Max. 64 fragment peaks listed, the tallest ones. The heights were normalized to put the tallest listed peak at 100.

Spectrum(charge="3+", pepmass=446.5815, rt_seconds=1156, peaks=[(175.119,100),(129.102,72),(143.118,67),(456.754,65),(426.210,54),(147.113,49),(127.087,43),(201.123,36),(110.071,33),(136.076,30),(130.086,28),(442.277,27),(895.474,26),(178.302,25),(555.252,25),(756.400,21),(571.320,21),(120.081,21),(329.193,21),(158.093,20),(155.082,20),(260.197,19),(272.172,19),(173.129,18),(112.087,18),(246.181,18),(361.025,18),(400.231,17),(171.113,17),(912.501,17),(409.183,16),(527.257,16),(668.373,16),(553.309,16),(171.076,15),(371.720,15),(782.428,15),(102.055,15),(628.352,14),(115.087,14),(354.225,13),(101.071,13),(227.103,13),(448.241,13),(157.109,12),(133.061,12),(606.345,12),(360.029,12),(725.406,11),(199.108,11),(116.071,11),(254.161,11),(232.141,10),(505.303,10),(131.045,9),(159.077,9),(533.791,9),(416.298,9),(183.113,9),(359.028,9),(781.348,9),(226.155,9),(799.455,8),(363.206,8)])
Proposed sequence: GLTGPP(ox)GPSGLRGR
Confidence: probable
Modifications: oxidation on P6 | Calculated mass: 1336.7211 Da | Mass error: +1.1 ppm | Share of listed intensity explained: 34% | Backbone bonds with an ion: 7 of 13 | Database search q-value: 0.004 | Neutral mass: 1336.723 Da | Order not fixed by the main ion series: G1-L2, G4-P5, P8-R12
Labelled peaks:
y1 175.12
y2 232.14
y7++ 371.72
y8 799.46
y8++ 400.23
y9 912.50
y9++ 456.75
y11++ 533.79
b2 171.11
y1-H2O 157.11
y1-NH3 158.09
y6-NH3 628.35
y7-NH3 725.41
y7-NH3++ 363.21
y8-NH3 782.43
y9-NH3 895.47
y9-NH3++ 448.24
a2 143.12
immonium R-NH3 112.09

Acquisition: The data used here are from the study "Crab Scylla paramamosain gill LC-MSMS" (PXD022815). Sample: Scylla paramamosain. Cleaved with trypsin. Spectra were recorded on Orbitrap Fusion Lumos using HCD fragmentation.